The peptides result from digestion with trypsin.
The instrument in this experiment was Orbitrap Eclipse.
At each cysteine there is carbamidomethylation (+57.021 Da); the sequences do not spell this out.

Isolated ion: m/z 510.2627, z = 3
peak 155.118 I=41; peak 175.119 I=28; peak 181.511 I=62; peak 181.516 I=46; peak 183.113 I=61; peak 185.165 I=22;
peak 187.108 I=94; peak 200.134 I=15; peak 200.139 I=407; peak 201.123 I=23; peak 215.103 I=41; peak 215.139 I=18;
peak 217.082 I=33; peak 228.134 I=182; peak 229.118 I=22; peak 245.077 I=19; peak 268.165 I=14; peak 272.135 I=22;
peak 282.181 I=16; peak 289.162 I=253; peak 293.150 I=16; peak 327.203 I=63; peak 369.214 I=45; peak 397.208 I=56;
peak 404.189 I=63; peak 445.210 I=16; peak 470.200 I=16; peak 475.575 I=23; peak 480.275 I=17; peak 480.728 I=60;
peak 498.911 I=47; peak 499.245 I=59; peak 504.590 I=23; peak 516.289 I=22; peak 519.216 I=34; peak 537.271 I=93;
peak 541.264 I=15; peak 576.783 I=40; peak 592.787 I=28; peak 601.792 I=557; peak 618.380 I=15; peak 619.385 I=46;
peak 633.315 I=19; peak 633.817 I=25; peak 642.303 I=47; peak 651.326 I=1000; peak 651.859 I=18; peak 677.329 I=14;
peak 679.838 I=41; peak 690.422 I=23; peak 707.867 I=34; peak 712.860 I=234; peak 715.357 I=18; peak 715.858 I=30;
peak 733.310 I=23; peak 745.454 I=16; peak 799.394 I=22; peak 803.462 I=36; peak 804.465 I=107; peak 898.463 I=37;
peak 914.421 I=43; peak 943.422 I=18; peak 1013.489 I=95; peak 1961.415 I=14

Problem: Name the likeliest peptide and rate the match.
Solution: NLVEIARDVDDNR [99%]

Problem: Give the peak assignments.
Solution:
- y1, 175.12
- internal DV-CO, 187.11
- a2, 200.14
- internal VE-CO, 201.12
- internal DV, 215.10
- b2, 228.13
- internal VE, 229.12
- y2-NH3, 272.14
- y2, 289.16
- b3, 327.20
- y3, 404.19
- y7²⁺, 445.21
- y8²⁺, 480.73
- precursor-NH3³⁺, 504.59
- y4, 519.22
- y9²⁺, 537.27
- y10-H2O²⁺, 592.79
- y10²⁺, 601.79
- y11²⁺, 651.33
- y12²⁺, 707.87
- y6, 733.31
- y8-NH3, 943.42

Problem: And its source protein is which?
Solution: Uncharacterized protein (CHLRE_09g395769v5, A0A2K3DEL0), residues 1739 to 1751.

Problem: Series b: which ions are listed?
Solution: b2 and b3.